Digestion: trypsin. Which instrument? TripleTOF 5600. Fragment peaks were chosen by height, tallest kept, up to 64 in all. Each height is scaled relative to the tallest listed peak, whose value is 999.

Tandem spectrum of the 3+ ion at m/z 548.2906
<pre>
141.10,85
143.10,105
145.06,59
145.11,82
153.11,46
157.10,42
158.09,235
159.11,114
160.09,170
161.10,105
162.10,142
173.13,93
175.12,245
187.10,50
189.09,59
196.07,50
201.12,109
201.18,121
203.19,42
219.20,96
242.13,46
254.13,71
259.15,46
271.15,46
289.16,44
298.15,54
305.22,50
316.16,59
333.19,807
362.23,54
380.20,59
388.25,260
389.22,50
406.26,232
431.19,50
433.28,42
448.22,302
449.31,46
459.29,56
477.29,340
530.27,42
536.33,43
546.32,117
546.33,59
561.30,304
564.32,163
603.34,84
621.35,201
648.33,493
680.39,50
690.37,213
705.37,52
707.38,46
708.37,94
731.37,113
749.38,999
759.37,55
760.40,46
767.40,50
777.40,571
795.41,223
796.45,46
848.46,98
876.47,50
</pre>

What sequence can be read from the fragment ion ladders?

With a charge of 3+, the precursor at m/z 548.2906 amounts to 1641.850 Da as a neutral molecule.

For the y series, read from the C-terminus and start from water plus a proton (19.018):
y1 175.12: +156.10 = R
y3 333.19: +158.07 = maybe A + S, or G + T; order not shown
y4 448.22: +115.03 = D
y5 561.30: +113.08 = L/I
y6 648.33: +87.03 = S
y7 749.38: +101.05 = T
y8 848.46: +99.08 = V
Beyond the last y ion, up to the whole peptide (MH+): 794.40 = unidentified residues

b series, N-terminal end first, starting from the mass of a proton (1.007):
b1 406.26: +405.25 = T with the terminal +304.21
b2 477.29: +71.03 = A
b3 564.32: +87.03 = S
b4 621.35: +57.03 = G
b5 708.37: +87.02 = S
b6 795.41: +87.04 = S

Sequence with mass gaps: (+304.21)-TASGSSVTSLD<158.07>R. L stands for leucine or isoleucine, which have the same mass.

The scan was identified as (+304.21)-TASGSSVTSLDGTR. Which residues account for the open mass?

158.07 = GT (calculated 158.069)
The whole peptide comes to 1641.848 Da, against 1641.850 measured.

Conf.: firm
Annotated peaks: 173.13 is internal VT-CO; 175.12 is y1+; 201.12 is internal VT; 316.16 is y3-NH3+; 333.19 is y3+; 406.26 is b1+; 431.19 is y4-NH3+; 448.22 is y4+; 449.31 is a2+; 459.29 is b2-H2O+; 477.29 is b2+; 536.33 is a3+; 546.32 is b3-H2O+; 561.30 is y5+; 564.32 is b3+; 603.34 is b4-H2O+; 621.35 is b4+; 648.33 is y6+; 690.37 is b5-H2O+; 708.37 is b5+; 731.37 is y7-H2O+; 749.38 is y7+; 777.40 is b6-H2O+; 795.41 is b6+; 848.46 is y8+; 876.47 is b7-H2O+